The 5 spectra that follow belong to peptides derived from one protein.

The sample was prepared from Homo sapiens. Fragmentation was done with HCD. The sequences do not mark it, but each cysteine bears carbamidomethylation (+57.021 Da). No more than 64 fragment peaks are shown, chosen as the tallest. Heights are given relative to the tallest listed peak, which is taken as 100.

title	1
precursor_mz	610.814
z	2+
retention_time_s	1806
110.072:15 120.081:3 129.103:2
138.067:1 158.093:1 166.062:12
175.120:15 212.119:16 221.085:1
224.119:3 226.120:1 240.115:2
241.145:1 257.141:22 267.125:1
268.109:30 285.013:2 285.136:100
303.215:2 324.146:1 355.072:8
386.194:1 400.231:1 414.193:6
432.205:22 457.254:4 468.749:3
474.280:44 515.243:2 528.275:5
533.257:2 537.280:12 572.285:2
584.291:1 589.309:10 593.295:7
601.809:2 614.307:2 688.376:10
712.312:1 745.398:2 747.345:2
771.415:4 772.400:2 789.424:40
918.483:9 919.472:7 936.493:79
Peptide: FHFTVDGNKR
Posterior probability: 99%
Ions assigned: 175.120: y1; 303.215: y2; 474.280: y4; 589.309: y5; 688.376: y6; 789.424: y7; 936.493: y8; 468.749: y8^2; 537.280: y9^2; 285.136: b2; 432.205: b3; 533.257: b4; 747.345: b6; 158.093: y1-NH3; 400.231: y3-NH3; 457.254: y4-NH3; 572.285: y5-NH3; 771.415: y7-H2O; 772.400: y7-NH3; 918.483: y8-H2O; 919.472: y8-NH3; 528.275: y9-H2O^2; 267.125: b2-H2O; 414.193: b3-H2O; 515.243: b4-H2O; 614.307: b5-H2O; 257.141: a2; 601.809: parent-H2O^2; 110.072: immonium H; 120.081: immonium F

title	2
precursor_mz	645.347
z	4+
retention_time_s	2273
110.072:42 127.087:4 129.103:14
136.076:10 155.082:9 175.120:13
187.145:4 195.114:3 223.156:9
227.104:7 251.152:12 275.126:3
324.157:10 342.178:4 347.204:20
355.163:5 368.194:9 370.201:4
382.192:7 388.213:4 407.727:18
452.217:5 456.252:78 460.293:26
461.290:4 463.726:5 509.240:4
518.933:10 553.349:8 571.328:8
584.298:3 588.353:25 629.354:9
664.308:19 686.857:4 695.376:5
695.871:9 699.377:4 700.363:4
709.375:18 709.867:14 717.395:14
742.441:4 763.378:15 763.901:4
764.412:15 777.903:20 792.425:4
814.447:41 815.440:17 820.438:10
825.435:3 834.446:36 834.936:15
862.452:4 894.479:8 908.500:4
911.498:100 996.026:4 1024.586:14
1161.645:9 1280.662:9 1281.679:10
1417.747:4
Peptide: GPEKDHVYLQLHHLPPEQLATR
Posterior probability: 99%
Ions assigned: 175.120: y1; 347.204: y3; 460.293: y4; 588.353: y5; 717.395: y6; 814.447: y7; 407.727: y7^2; 911.498: y8; 456.252: y8^2; 1024.586: y9; 1161.645: y10; 908.500: y15^2; 155.082: b2; 664.308: b6; 763.378: b7; 382.192: b7^2; 463.726: b8^2; 584.298: b10^2; 1280.662: b11; 1417.747: b12; 709.375: b12^2; 777.903: b13^2; 518.933: b13^3; 834.446: b14^2; 996.026: b17^2; 571.328: y5-NH3; 699.377: y6-H2O; 700.363: y6-NH3; 894.479: y8-NH3; 1281.679: y11-NH3; 509.240: b5-H2O; 825.435: b14-H2O^2; 127.087: a2; 195.114: internal PP; 223.156: internal LH-CO; 227.104: internal PE; 251.152: internal LH; 275.126: internal HH; 324.157: internal PPE; 355.163: internal PEQ; 388.213: internal LHH; 452.217: internal PPEQ; 110.072: immonium H; 136.076: immonium Y

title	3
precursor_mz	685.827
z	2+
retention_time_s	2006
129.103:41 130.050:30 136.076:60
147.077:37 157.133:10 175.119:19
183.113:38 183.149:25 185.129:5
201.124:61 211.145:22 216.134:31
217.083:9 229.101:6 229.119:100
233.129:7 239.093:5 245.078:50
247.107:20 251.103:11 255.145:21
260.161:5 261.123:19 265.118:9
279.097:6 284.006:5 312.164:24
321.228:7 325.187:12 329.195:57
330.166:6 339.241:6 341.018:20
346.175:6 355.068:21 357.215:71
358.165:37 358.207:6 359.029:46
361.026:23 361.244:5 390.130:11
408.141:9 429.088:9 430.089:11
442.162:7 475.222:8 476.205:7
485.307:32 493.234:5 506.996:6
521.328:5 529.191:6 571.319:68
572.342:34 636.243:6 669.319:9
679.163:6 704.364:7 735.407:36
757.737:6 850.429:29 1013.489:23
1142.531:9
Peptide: IDEYDYSKPIQ
Posterior probability: 99%
Ions assigned: 147.077: y1; 260.161: y2; 357.215: y3; 485.307: y4; 572.342: y5; 735.407: y6; 850.429: y7; 1013.489: y8; 1142.531: y9; 229.119: b2; 358.165: b3; 636.243: b5; 130.050: y1-NH3; 201.124: a2; 330.166: a3; 183.149: internal PI-CO; 211.145: internal PI; 216.134: internal SK; 217.083: internal DE-CO; 245.078: internal DE; 251.103: internal YS; 279.097: internal YD; 339.241: internal KPI; 390.130: internal DEY-H2O; 408.141: internal DEY; 442.162: internal YDY; 529.191: internal YDYS; 136.076: immonium Y

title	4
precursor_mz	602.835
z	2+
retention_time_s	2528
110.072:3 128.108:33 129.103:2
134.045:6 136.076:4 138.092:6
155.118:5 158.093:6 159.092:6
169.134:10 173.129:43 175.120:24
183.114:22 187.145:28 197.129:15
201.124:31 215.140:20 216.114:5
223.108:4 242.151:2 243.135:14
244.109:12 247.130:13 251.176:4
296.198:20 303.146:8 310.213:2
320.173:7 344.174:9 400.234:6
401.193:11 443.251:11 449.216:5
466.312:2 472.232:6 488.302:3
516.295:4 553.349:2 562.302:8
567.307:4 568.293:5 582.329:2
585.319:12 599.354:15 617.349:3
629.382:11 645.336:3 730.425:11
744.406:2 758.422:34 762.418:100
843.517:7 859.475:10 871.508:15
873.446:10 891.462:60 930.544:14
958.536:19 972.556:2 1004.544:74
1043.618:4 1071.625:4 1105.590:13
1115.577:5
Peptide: VTLEYRPVID
Posterior probability: 99%
Ions assigned: 134.045: y1; 247.130: y2; 599.354: y5; 891.462: y7; 1004.544: y8; 1105.590: y9; 201.124: b2; 443.251: b4; 762.418: b6; 859.475: b7; 958.536: b8; 1071.625: b9; 582.329: y5-NH3; 873.446: y7-H2O; 183.114: b2-H2O; 296.198: b3-H2O; 744.406: b6-H2O; 173.129: a2; 930.544: a8; 169.134: internal PV-CO; 187.145: internal TL-CO; 197.129: internal PV; 215.140: internal TL; 243.135: internal LE; 310.213: internal PVI; 320.173: internal YR; 449.216: internal EYR; 516.295: internal YRPV; 562.302: internal LEYR; 136.076: immonium Y

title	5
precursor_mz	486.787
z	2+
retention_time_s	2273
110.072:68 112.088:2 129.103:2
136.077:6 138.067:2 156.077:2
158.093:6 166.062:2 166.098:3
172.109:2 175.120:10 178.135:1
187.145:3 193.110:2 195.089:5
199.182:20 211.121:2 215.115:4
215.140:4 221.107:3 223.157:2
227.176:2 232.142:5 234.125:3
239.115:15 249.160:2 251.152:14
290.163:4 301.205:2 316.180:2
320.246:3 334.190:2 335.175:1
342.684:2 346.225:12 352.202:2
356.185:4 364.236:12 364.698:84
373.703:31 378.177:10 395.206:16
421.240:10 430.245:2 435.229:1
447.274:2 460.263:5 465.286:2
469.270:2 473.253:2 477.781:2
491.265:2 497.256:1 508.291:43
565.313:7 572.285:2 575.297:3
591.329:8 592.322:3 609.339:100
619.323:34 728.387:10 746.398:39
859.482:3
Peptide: LLHTLYGR
Posterior probability: 99%
Ions assigned: 175.120: y1; 232.142: y2; 395.206: y3; 508.291: y4; 609.339: y5; 746.398: y6; 373.703: y6^2; 859.482: y7; 430.245: y7^2; 227.176: b2; 364.236: b3; 465.286: b4; 158.093: y1-NH3; 215.115: y2-NH3; 378.177: y3-NH3; 491.265: y4-NH3; 591.329: y5-H2O; 728.387: y6-H2O; 364.698: y6-H2O^2; 421.240: y7-H2O^2; 346.225: b3-H2O; 447.274: b4-H2O; 199.182: a2; 477.781: parent-H2O^2; 187.145: internal TL-CO; 211.121: internal HT-CO; 215.140: internal TL; 223.157: internal LH-CO; 239.115: internal HT; 251.152: internal LH; 334.190: internal LHT-H2O; 352.202: internal LHT; 435.229: internal TLYG; 110.072: immonium H; 112.088: immonium R-NH3; 136.077: immonium Y

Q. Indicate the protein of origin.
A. Succinate dehydrogenase [ubiquinone] flavoprotein subunit, mitochondrial (SDHA, P31040).

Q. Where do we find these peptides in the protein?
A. FHFTVDGNKR (33-42), LLHTLYGR (200-207), GPEKDHVYLQLHHLPPEQLATR (358-379), IDEYDYSKPIQ (601-611), VTLEYRPVID (637-646).

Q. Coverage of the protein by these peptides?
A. A total of 61 of 664 residues (9%).